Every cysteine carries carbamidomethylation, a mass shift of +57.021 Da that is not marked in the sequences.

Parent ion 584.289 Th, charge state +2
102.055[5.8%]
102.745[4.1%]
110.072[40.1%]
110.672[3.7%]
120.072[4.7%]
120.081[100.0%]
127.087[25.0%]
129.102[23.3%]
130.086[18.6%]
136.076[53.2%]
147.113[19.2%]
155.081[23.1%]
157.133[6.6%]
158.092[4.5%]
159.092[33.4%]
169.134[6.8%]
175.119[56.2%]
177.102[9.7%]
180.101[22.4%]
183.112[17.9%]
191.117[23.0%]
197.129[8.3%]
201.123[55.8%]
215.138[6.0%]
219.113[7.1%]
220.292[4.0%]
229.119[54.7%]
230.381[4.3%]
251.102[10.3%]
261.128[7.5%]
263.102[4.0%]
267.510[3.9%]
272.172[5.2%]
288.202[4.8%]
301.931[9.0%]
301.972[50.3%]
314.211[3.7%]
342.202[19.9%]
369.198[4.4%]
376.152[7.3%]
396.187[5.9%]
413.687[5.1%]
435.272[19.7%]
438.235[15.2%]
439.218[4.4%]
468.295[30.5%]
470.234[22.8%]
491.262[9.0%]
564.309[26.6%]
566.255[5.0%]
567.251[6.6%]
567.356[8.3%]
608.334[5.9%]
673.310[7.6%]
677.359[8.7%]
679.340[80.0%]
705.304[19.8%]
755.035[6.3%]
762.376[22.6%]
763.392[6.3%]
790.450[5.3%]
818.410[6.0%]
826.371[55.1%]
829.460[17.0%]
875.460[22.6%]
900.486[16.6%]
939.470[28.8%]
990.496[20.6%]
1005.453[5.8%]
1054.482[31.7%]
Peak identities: immonium E = 102.055; immonium F = 120.081; y1-NH3 = 158.092; y1 = 175.119; a2 = 201.123; b2 = 229.119; internal-LM[Oxidation] = 261.128; y2 = 288.202; a3 = 314.211; b3 = 342.202; internal-DLM[Oxidation] = 376.152; y6²⁺ = 413.687; y3 = 435.272; y7-CH4SO²⁺ = 438.235; y7²⁺ = 470.234; y4 = 564.309; y5 = 679.340; y6-CH4SO = 762.376; y6 = 826.371; y7-CH4SO = 875.460; y7 = 939.470; y8 = 1054.482
Proposed peptide: LDLM[Oxidation]DEFIR (high, 99%)
Molecular formula: C51H82N12O17S
Calculated monoisotopic mass: 1166.5642 Da
Bond coverage: 8 of 8
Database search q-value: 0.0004
Stretches of unproven order: none

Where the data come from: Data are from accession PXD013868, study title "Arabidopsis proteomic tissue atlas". The sample derives from Arabidopsis thaliana. Sample conditions: strain: Columbia-0; genotype: wild type. Digestion of the proteins employed trypsin. MS/MS on Q Exactive HF, fragmentation by HCD.